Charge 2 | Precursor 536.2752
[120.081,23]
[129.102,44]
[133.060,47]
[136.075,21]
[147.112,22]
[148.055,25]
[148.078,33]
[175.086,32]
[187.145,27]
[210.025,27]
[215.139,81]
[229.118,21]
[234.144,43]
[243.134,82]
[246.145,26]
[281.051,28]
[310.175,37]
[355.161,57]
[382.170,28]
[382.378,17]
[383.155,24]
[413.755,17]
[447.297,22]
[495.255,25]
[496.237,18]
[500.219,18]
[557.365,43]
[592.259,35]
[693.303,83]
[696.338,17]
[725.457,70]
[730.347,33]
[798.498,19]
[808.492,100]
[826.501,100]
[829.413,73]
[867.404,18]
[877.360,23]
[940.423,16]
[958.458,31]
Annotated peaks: {"730.347": "y6", "829.413": "y7", "958.458": "y8", "243.134": "b2", "215.139": "a2"}
Putative peptide: LEVNMQAMK(+8)
Confidence: 50%
Precursor neutral mass: 1070.536 Da

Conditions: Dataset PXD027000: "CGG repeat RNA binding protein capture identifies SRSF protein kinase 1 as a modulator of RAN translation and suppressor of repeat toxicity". Derived from Homo sapiens. Sample details: strain: HEK293T; material: cells; extract: FLAG pull-down of PP7-tagged RNA. The sample was digested using trypsin. Fragmentation was carried out by HCD, with Orbitrap Fusion as the instrument.